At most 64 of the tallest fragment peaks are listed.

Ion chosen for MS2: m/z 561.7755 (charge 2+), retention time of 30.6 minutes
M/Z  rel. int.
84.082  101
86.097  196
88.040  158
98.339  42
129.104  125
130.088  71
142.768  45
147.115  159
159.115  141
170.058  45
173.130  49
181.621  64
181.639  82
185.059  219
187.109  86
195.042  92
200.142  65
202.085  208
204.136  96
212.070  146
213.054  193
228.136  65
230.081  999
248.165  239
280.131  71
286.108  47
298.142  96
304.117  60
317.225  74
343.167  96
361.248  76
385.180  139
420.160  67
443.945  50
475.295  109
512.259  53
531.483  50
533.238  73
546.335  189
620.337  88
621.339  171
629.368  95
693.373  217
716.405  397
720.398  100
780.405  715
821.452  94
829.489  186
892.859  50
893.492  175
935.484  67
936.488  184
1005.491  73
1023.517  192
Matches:
  DNLSM[Oxidation]ANITK (confidence 99%)
Chemical formula: C45H79N13O18S
Calculated mass: 1121.5387 Da
Precursor mass error: -2.0 ppm
Bond coverage: 8 of 9
Specificity: one end was not made by the enzyme
Order taken from the database: D1-N2
Explained peaks:
* 147.115 = y1
* 248.165 = y2
* 361.248 = y3
* 475.295 = y4
* 546.335 = y5
* 693.373 = y6
* 780.405 = y7
* 893.492 = y8
* 230.081 = b2
* 343.167 = b3
* 129.104 = y1-H2O
* 130.088 = y1-NH3
* 629.368 = y6-CH4SO
* 716.405 = y7-CH4SO
* 829.489 = y8-CH4SO
* 212.070 = b2-H2O
* 213.054 = b2-NH3
* 88.040 = a1
* 202.085 = a2
* 200.142 = int NL-CO
* 228.136 = int NL
* 420.160 = int SM[Oxidation]AN
* 84.082 = imm K-NH3
* 86.097 = imm L/I

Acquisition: This one is from Arabidopsis thaliana. Experimental condition: genotype: DCS1 overexpression (YFP tag); treatment: immunoprecipitation bait DCS1 (YFP tag). Digestion enzyme: trypsin. Spectra from Orbitrap Fusion, fragmentation method HCD.